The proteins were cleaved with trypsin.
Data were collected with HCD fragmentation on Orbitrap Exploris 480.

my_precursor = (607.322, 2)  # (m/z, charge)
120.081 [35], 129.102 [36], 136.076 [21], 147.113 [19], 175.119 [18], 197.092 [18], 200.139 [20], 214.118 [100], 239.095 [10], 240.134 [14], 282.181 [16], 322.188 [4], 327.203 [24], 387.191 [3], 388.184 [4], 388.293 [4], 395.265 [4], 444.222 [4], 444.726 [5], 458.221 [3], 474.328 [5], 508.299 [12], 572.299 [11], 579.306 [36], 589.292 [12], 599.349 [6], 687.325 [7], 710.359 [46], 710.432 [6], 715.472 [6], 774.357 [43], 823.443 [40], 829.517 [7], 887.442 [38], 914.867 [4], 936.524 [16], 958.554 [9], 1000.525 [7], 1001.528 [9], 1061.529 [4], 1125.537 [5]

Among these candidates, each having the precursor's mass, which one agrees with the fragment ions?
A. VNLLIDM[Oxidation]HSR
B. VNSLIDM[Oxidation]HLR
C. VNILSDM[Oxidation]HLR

C: VNILSDM[Oxidation]HLR. b and y ions matched to peaks: 7 for A, 5 for B and 9 for C.

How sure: 0.99
Fragment assignments:
m/z 175.12: y1
m/z 197.09: b2-NH3
m/z 214.12: b2
m/z 327.20: b3
m/z 444.22: y7^2
m/z 444.73: y7^2+i
m/z 508.30: y4-CH4SO
m/z 572.30: y4
m/z 687.33: y5
m/z 710.36: y6-CH4SO
m/z 774.36: y6
m/z 823.44: y7-CH4SO
m/z 887.44: y7
m/z 936.52: y8-CH4SO
m/z 1000.53: y8
m/z 1001.53: y8+i